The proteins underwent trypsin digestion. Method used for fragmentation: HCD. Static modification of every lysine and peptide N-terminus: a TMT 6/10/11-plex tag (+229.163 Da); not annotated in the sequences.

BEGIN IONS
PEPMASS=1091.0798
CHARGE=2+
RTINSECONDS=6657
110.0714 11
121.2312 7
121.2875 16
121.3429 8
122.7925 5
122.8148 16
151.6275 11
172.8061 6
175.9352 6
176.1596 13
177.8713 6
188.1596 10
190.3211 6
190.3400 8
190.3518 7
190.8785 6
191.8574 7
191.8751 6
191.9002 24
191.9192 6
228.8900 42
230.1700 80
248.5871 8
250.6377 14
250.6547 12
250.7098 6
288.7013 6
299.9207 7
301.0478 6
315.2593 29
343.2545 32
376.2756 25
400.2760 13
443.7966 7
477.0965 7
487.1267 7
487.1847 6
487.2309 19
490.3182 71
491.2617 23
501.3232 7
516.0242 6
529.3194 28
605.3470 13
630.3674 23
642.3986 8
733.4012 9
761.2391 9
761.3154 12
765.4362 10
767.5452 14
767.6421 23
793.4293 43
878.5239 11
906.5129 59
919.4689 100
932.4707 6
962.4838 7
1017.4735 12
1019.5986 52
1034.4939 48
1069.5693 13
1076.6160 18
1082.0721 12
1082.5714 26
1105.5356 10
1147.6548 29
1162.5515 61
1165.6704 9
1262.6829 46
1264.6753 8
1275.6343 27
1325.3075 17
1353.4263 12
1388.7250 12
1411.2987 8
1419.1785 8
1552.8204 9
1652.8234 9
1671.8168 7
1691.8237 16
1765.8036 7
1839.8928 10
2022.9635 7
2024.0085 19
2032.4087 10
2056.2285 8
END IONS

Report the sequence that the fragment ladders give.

At charge 2+, a precursor m/z of 1091.0798 gives a neutral mass of 2180.145 Da.

y-ion ladder, read starting at the C-terminus, from H2O plus a proton (19.018):
y1 376.2756: +357.2578 = K(+229.16)
y2 490.3182: +114.0426 = N
y3 605.3470: +115.0288 = D
y4 733.4012: +128.0542 = Q
y? 919.4689: +186.0677 = maybe W, or A + D, or E + G; order not shown
y? 1034.4939: +115.0250 = perhaps D
y? 1105.5356: +71.0417 = A
y? 1162.5515: +57.0159 = G
y? 1275.6343: +113.0828 = L/I
y? 1388.7250: +113.0907 = L/I
y? 1652.8234: +264.0984 = maybe T + Y; order not shown
Going from the last y ion to the whole peptide (MH+): 528.33 = maybe L/I + W, after taking off the terminal +229.16; order not shown

b series, N-terminal residue first, counted from a proton (1.007):
b1 343.2545: +342.2472 = L/I with the terminal +229.16
b2 400.2760: +57.0215 = G
b3 529.3194: +129.0434 = E
b4 630.3674: +101.0480 = T
b5 793.4293: +163.0619 = Y
b6 906.5129: +113.0836 = L/I
b7 1019.5986: +113.0857 = L/I
b8 1076.6160: +57.0174 = G
b9 1147.6548: +71.0388 = A
b10 1262.6829: +115.0281 = perhaps D
b? 1691.8237: +429.1408 = a gap that this step does not resolve
Remainder from the last b ion to MH+ minus water: 471.32 = maybe K(+229.16) + N; order not shown

These steps get as far as LGETYLLGA{115.0281}{186.0677}QDNK, leaving the gaps open. Each L may be isoleucine.

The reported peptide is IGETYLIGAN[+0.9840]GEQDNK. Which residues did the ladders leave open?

115.0281 Da is N[+0.9840], whose residues add up to 115.027.
186.0677 Da is GE, whose residues add up to 186.064.
The whole peptide comes to 2180.137 Da, against 2180.145 measured.

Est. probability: 0.99
Explained peaks: 230.1700 whole tag, 315.2593 a1, 343.2545 b1, 376.2756 y1, 400.2760 b2, 490.3182 y2, 501.3232 a3, 529.3194 b3, 605.3470 y3, 630.3674 b4, 733.4012 y4, 765.4362 a5, 793.4293 b5, 878.5239 a6, 906.5129 b6, 919.4689 y6, 1017.4735 y7-NH3, 1019.5986 b7, 1034.4939 y7, 1076.6160 b8, 1082.0721 precursor-H2O 2+, 1082.5714 precursor-NH3 2+, 1105.5356 y8, 1147.6548 b9, 1162.5515 y9, 1262.6829 b10, 1275.6343 y10, 1388.7250 y11, 1652.8234 y13, 1691.8237 b14